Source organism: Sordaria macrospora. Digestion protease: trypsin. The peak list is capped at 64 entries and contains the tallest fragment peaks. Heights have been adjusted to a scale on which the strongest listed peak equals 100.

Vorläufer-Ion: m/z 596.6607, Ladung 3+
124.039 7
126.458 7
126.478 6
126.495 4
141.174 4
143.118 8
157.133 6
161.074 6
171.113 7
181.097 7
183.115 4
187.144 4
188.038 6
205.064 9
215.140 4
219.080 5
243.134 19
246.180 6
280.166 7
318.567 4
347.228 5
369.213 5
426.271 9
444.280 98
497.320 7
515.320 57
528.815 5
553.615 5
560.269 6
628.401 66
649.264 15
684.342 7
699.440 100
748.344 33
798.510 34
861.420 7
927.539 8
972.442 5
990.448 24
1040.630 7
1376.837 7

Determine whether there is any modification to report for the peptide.
Yes, oxidation on M2.

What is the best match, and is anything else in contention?
GM(ox)LEMAVLEVALAPTVK (prob. 0.95)

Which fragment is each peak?
m/z 143.12: AV-28 internal
m/z 171.11: AV internal
m/z 205.06: b2
m/z 215.14: LE-28 internal
m/z 243.13: LE internal
m/z 246.18: y2
m/z 347.23: y3
m/z 369.21: APTV internal
m/z 426.27: y4-18
m/z 444.28: y4
m/z 515.32: y5
m/z 628.40: y6
m/z 649.26: b6
m/z 684.34: b7-64
m/z 699.44: y7
m/z 748.34: b7
m/z 798.51: y8
m/z 861.42: b8
m/z 927.54: y9
m/z 972.44: b9-18
m/z 990.45: b9
m/z 1040.63: y10

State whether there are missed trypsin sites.
It has none.

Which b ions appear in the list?
b2, b6, b7, b8 and b9.

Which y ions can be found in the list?
y2, y3, y4, y5, y6, y7, y8, y9 and y10.

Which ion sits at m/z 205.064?
The peak at m/z 205.064 is assigned to b2, which represents the first 2 residues (GM), charge 1+.